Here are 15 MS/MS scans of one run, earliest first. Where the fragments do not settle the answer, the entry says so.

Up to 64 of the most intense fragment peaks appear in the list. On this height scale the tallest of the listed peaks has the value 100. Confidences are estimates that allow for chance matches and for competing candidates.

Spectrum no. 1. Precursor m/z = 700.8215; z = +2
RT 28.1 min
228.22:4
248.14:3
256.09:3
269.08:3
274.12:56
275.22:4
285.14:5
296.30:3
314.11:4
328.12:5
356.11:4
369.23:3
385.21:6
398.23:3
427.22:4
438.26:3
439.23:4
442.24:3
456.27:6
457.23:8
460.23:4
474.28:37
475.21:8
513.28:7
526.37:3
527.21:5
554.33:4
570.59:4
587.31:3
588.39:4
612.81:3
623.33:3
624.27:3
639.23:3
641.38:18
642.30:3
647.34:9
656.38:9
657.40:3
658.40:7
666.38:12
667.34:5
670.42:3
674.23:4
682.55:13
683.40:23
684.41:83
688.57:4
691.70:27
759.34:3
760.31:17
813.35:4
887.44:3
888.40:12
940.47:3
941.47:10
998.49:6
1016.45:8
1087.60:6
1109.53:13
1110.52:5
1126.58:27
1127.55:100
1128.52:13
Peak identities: {"274.12": "y3 +PSA", "460.23": "y5 +GE", "588.39": "y6 +Q", "760.31": "y8 +N[Deamidated]G", "888.40": "y9 +Q", "1016.45": "y10 +Q", "1087.60": "y11 +A", "314.11": "b3 +EIA", "513.28": "b5 +AQ", "641.38": "b6 +Q", "813.35": "b8 +N[Deamidated]G", "941.47": "b9 +Q", "1127.55": "b11 +GE", "256.09": "y3-H2O", "442.24": "y5-H2O", "296.30": "b3-H2O", "623.33": "b6-H2O", "1109.53": "b11-H2O", "691.70": "parent-H2O 2+", "642.30": "b6 M+1", "1128.52": "b11 M+1"}
Interpretation: EIAAQQN[Deamidated]GQGEPSA, fairly confident, 95%

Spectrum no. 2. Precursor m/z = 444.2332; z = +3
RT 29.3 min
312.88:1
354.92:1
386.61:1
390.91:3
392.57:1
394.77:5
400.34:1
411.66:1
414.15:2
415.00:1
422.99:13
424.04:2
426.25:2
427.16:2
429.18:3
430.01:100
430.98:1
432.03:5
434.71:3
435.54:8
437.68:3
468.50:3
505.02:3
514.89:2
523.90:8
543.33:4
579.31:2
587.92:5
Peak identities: {"394.77": "y6 2+", "523.90": "y8 2+ +EE", "587.92": "y9 2+ +K"}
Interpretation: [Carbamyl]-LKEEPMEQRK, tentative, 40%

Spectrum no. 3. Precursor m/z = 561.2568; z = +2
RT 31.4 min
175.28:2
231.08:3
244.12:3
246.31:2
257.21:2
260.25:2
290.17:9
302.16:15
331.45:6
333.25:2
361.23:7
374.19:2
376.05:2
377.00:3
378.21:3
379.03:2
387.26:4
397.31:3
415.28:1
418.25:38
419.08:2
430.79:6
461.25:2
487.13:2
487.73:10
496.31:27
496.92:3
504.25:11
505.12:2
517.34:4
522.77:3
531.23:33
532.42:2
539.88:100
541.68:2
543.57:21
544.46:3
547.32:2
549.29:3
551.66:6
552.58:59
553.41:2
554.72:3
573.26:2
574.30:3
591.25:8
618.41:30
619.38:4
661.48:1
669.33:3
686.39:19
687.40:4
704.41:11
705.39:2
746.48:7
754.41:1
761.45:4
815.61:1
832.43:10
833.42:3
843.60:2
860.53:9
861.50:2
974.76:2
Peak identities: {"290.17": "y2 +DR", "361.23": "y3 +A", "418.25": "y4 +G", "531.23": "y5 +L", "618.41": "y6 +S", "746.48": "y7 +Q", "860.53": "y8 +N", "430.79": "y8 2+", "496.31": "y9 2+ +M", "376.05": "b3 +[Carbamyl]-SMN", "504.25": "b4 +Q", "591.25": "b5 +S", "704.41": "b6 +L", "761.45": "b7 +G", "832.43": "b8 +A", "244.12": "b2-H2O", "573.26": "b5-H2O", "574.30": "b5-NH3", "686.39": "b6-H2O", "552.58": "parent-H2O 2+", "419.08": "y4 M+1", "505.12": "b4 M+1", "532.42": "y5 M+1", "619.38": "y6 M+1", "705.39": "b6 M+1", "833.42": "b8 M+1", "861.50": "y8 M+1"}
Interpretation: [Carbamyl]-SMNQSLGADR, fairly confident, 90%

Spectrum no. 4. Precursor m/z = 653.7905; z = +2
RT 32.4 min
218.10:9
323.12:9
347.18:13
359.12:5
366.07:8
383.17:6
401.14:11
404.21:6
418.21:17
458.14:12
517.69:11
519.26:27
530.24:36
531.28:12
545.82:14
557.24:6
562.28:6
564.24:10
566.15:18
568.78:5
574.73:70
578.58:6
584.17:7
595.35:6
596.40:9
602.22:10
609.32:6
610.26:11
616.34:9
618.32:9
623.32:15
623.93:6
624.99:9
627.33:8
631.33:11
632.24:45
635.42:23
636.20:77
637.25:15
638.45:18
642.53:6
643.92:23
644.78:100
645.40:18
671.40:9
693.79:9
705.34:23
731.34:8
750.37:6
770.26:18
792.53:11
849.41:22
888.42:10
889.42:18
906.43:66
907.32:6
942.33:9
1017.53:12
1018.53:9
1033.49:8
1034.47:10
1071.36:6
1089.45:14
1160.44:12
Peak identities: {"218.10": "y2 +AK", "347.18": "y3 +E", "418.21": "y4 +A", "519.26": "y5 +T", "705.34": "y6 +W", "792.53": "y7 +S", "849.41": "y8 +G", "906.43": "y9 +G", "1034.47": "y10 +Q", "517.69": "y10 2+", "574.73": "y11 2+ +N", "401.14": "b3 +[Carbamyl]-DNQ", "458.14": "b4 +G", "602.22": "b6 +GS", "1089.45": "b10", "1160.44": "b11 +A", "888.42": "y9-H2O", "383.17": "b3-H2O", "584.17": "b6-H2O", "770.26": "b7-H2O", "942.33": "b9-H2O", "1071.36": "b10-H2O", "889.42": "b8 or y9-NH3", "644.78": "parent-H2O 2+", "907.32": "y9 M+1"}
Interpretation: [Carbamyl]-DNQGGSWTAEAK, leaning, 75%

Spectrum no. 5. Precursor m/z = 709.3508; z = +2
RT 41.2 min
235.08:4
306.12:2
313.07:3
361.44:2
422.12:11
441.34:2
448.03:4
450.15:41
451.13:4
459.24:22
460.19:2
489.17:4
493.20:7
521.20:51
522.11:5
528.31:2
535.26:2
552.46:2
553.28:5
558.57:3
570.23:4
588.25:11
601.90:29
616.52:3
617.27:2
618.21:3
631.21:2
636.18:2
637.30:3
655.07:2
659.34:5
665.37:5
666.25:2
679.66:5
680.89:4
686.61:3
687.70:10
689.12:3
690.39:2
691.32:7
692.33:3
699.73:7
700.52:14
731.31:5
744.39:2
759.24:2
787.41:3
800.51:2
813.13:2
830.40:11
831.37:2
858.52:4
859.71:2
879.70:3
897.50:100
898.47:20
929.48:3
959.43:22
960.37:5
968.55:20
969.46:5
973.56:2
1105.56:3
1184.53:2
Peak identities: {"588.25": "y5", "659.34": "y6 +A", "787.41": "y7 +Q", "858.52": "y8 +A", "631.21": "b6", "759.24": "b7 +Q", "830.40": "b8 +A", "570.23": "y5-H2O", "731.31": "a7", "700.52": "parent-H2O 2+", "831.37": "b8 M+1", "859.71": "y8 M+1"}
Interpretation: MLEDAAQAVQDAR, tentative, 50%

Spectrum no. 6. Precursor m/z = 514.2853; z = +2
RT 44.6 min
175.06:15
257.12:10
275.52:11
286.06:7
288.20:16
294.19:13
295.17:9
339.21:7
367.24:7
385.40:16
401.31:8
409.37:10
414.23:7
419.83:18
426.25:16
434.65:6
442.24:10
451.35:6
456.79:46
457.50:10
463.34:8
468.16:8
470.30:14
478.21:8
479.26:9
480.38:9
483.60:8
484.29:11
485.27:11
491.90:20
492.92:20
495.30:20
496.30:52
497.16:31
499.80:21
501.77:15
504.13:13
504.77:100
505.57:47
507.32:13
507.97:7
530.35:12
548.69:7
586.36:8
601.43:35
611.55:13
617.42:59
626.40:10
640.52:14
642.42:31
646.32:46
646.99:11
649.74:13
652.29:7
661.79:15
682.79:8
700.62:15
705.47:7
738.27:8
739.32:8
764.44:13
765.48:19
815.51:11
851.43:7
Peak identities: {"175.06": "y1 +R", "288.20": "y2 +I", "401.31": "y3 +L", "530.35": "y4 +E", "601.43": "y5 +A", "700.62": "y6 +V", "815.51": "y7 +D", "456.79": "y8 2+ +P", "426.25": "b4", "626.40": "b6 +AE", "739.32": "b7 +L", "479.26": "b5-H2O", "504.77": "parent-H2O 2+"}
Interpretation: NPDVAELIR at M+1, confident, 99%

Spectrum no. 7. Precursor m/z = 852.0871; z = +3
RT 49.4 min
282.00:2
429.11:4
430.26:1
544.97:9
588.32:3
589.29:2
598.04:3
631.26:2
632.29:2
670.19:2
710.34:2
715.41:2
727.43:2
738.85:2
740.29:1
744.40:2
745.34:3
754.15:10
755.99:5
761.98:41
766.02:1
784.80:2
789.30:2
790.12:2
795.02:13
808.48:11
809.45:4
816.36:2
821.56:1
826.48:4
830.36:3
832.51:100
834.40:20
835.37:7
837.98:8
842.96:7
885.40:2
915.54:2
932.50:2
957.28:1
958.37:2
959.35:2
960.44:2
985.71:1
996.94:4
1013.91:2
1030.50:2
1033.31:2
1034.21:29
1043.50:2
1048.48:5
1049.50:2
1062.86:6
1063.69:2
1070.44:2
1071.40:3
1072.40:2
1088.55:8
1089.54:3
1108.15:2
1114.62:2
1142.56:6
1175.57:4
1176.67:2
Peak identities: {"1088.55": "y10", "544.97": "y10 2+", "1175.57": "y11 +S", "588.32": "y11 2+", "754.15": "y14 2+ +PAY", "832.51": "y16 2+ +SA", "761.98": "y23 3+", "795.02": "y24 3+ +V", "1048.48": "b11", "1030.50": "b11-H2O", "1049.50": "b11 M+1", "1089.54": "y10 M+1", "1176.67": "y11 M+1"}
Interpretation: [Carbamyl]-EVPGHGAAQSAPAYSPGGHYLAFAR, doubtful, 35%

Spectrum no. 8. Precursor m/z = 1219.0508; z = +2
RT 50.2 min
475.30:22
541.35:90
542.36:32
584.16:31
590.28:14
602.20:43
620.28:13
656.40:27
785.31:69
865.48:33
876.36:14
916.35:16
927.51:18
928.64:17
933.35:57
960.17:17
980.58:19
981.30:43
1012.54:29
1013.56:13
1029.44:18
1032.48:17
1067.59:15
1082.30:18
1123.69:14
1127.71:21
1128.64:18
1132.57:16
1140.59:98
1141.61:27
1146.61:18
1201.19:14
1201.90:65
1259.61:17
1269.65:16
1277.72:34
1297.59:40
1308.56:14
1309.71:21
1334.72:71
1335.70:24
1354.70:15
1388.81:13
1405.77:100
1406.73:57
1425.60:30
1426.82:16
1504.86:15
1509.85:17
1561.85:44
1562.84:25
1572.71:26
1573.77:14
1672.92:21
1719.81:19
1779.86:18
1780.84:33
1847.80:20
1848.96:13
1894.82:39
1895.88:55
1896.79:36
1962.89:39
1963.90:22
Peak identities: {"541.35": "y5", "656.40": "y6 +D", "927.51": "y9 +GVD", "1127.71": "y11 +AE", "785.31": "y15 2+", "916.35": "y17 2+ +FD", "1308.56": "b12", "1779.86": "b17", "1894.82": "b18 +D", "980.58": "b9 or y18 2+", "542.36": "y5 M+1", "1128.64": "y11 M+1", "1895.88": "b18 M+1"}
Interpretation: SGESDEFDLGRDAEGVDDAPVVR at M+2, leaning, 70%

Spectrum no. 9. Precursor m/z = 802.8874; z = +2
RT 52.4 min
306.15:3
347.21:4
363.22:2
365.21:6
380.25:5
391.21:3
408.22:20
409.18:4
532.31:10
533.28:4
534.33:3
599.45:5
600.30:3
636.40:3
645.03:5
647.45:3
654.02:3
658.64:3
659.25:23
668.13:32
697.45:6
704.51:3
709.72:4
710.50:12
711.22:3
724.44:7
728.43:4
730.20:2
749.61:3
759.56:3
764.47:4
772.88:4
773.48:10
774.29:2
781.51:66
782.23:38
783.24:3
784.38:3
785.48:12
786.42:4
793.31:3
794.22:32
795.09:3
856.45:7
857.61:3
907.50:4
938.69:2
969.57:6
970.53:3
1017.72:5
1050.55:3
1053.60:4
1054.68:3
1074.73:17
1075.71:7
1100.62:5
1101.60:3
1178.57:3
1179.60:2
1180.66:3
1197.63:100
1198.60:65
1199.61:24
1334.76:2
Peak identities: {"728.43": "y6", "856.45": "y7 +Q", "969.57": "y8 +L", "1100.62": "y9 +M", "1197.63": "y10 +P", "599.45": "y10 2+", "1334.76": "y11 +H", "668.13": "y11 2+", "724.44": "y12 2+ +I", "408.22": "b3 +[Carbamyl]-NIH", "636.40": "b5 +PM", "710.50": "y6-H2O", "1180.66": "y10-NH3", "391.21": "b3-NH3", "380.25": "a3", "794.22": "parent-H2O 2+", "409.18": "b3 M+1", "857.61": "y7 M+1", "970.53": "y8 M+1", "1101.60": "y9 M+1", "1198.60": "y10 M+1"}
Interpretation: [Carbamyl]-NIHPMLQTYMSAR, fairly confident, 90%

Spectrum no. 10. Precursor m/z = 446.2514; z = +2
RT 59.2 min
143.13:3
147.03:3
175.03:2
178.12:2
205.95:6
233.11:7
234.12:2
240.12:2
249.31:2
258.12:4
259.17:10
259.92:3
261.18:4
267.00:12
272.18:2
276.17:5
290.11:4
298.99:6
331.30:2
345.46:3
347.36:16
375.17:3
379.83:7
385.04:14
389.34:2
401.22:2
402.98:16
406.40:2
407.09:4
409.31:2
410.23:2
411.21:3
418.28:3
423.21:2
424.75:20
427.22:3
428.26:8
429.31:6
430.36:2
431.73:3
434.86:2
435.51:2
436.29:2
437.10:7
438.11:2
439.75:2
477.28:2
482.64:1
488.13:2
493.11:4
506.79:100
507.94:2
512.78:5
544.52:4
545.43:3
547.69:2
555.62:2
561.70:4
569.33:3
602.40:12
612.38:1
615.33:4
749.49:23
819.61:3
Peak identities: {"147.03": "y1 +K", "276.17": "y2 +E", "602.40": "y6", "749.49": "y7 +F", "143.13": "b1 +[Carbamyl]-V", "290.11": "b2 +F", "347.36": "b3 +G", "258.12": "y2-H2O", "259.17": "y2-NH3", "418.28": "a4", "428.26": "b4-H2O or y4-H2O"}
Interpretation: [Carbamyl]-VFGVGLEK, fairly confident, 90%

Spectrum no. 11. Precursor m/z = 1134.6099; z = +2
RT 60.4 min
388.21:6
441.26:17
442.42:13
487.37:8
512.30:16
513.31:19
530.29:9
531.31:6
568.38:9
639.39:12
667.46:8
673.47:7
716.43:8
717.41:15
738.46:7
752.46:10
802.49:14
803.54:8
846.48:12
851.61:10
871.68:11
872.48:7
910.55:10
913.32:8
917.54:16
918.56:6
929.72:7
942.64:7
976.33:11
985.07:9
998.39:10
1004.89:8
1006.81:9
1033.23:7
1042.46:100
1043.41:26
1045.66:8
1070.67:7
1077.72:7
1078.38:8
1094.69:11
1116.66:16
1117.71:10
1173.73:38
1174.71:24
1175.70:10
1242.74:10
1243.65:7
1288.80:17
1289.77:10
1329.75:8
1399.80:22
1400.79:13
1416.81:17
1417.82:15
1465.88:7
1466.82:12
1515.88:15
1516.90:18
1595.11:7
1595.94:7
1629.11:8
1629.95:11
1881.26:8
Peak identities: {"388.21": "y3 +QIK", "487.37": "y4 +V", "673.47": "y5 +W", "802.49": "y6 +E", "917.54": "y7 +D", "1045.66": "y8 +K", "1116.66": "y9 +A", "1173.73": "y10 +G", "1288.80": "y11 +D", "1416.81": "y12 +Q", "1515.88": "y13 +V", "1629.11": "y14 +L", "871.68": "y15 2+ +I", "1042.46": "y18 2+ +PED", "639.39": "b6", "752.46": "b7 +L", "851.61": "b8 +V", "1094.69": "b10 +QD", "1465.88": "b14", "1399.80": "y12-NH3", "1033.23": "y18-H2O 2+", "803.54": "y6 M+1", "918.56": "y7 M+1", "1117.71": "y9 M+1", "1174.71": "y10 M+1", "1289.77": "y11 M+1", "1400.79": "y12-NH3 M+1", "1417.82": "y12 M+1"}
Interpretation: IAPEDILVQDGAKDEWVQIK at M+1, fairly confident, 95%

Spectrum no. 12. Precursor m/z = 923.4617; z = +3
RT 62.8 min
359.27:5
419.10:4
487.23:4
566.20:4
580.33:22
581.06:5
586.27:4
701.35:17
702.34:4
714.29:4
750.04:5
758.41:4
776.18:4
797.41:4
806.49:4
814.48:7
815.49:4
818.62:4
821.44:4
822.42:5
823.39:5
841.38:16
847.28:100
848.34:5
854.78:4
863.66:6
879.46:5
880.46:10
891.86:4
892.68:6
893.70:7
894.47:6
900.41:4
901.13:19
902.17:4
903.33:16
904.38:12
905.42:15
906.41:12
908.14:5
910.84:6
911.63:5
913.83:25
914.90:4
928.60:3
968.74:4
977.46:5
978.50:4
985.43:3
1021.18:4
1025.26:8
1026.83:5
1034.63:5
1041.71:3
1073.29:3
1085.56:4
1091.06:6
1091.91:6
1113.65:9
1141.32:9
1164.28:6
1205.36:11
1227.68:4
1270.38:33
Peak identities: {"359.27": "y3 +PSR", "487.23": "y4 +Q", "586.27": "y5 +V", "701.35": "y6 +D", "814.48": "y7 +I", "928.60": "y8 +N", "1041.71": "y9 +L", "1227.68": "y11 +DA", "903.33": "y17 2+", "1113.65": "y21 2+", "1164.28": "y22 2+ +T", "1270.38": "y24 2+ +PD", "880.46": "y25 3+ +V", "1141.32": "b22 2+", "1205.36": "b23 2+ +Q", "1025.26": "b20-H2O 2+", "847.28": "y16 2+ or y24 3+", "702.34": "y6 M+1"}
Interpretation: EVPDTGESFIVHGATDALNIDVQPSR at M+1, confident, 98%

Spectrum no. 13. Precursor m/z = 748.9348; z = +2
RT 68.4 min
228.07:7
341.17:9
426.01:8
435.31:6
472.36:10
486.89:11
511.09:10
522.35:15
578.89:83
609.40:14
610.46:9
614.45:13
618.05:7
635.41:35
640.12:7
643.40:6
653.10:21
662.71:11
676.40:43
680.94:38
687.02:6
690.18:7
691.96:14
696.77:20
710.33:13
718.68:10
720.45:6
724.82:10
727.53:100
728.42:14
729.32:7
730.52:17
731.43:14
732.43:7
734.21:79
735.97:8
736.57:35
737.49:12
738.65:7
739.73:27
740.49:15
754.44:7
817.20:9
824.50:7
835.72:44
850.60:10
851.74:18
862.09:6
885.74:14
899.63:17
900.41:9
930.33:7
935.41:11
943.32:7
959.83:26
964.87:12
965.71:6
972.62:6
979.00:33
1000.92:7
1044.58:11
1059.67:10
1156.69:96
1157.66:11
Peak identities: {"435.31": "y3 +FLR", "736.57": "y6 +STI", "835.72": "y7 +V", "972.62": "y8 +H", "486.89": "y8 2+", "1059.67": "y9 +S", "1156.69": "y10 +P", "578.89": "y10 2+", "635.41": "y11 2+ +L", "691.96": "y12 2+ +I", "228.07": "b2 +[Carbamyl]-AI", "341.17": "b3 +L", "1044.58": "b10-H2O", "737.49": "y6 M+1", "1157.66": "y10 M+1"}
Interpretation: [Carbamyl]-AILPSHVSTIFLR, leaning, 80%

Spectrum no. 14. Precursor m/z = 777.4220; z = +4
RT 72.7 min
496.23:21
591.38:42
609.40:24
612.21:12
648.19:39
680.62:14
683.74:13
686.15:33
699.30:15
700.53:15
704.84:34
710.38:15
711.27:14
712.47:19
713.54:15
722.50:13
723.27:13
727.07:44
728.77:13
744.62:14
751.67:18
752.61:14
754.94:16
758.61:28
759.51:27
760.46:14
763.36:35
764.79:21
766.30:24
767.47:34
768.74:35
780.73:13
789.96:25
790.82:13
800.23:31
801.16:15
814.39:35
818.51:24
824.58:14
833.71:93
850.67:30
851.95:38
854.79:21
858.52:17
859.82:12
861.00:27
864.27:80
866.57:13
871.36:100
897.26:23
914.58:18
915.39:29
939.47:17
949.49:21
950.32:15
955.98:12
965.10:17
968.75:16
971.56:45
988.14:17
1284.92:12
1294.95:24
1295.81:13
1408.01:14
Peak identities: {"591.38": "y16 3+", "915.39": "y17 2+ +G", "971.56": "y18 2+ +L", "648.19": "y18 3+", "686.15": "y19 3+ +I", "864.27": "y24 3+", "824.58": "b8", "939.47": "b9 +D"}
Interpretation: MASQVHGIDIILGGHTHEIMGPKPVLIN[Deamidated]K, doubtful, 25%

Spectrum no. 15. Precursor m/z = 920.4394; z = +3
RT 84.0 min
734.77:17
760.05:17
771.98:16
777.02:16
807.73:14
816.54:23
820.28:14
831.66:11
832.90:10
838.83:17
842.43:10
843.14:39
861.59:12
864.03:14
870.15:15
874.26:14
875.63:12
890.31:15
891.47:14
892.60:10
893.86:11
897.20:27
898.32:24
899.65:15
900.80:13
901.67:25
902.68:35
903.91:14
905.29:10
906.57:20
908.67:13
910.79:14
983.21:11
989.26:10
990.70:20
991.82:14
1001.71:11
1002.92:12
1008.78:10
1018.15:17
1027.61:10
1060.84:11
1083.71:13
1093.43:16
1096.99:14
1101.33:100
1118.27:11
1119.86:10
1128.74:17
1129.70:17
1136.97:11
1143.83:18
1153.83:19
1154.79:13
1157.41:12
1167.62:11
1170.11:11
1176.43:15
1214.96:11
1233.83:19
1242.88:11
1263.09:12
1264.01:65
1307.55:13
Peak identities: -
Interpretation: unidentified

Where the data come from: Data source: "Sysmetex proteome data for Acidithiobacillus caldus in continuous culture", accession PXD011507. Organism: Acidithiobacillus caldus. Reference proteome of the acidophilic sulfur-oxidising bacterium Acidithiobacillus caldus grown axenically in continuous culture, part of a biomining project studying planktonic and biofilm cells of single and mixed acidophile cultures on chalcopyrite. Acetone-precipitated proteins dissolved in urea/thiourea, reduced with DTT, alkylated with iodoacetamide, digested with LysC then trypsin, desalted on STAGE tips; nano-LC with a 180 min gradient, Orbitrap MS/MS, positive mode, data-dependent acquisition. Experimental condition: strain: DSM 8584; genome: GCF_000175575.2; setting: axenic continuous culture, 38 °C; medium: Mackintosh basal salt medium with 5 mM potassium tetrathionate, pH 2.0. The proteins underwent trypsin digestion. Fragment spectra were generated by CID and measured on LTQ Orbitrap Elite. The fragment scans are low resolution (about ±0.5 m/z).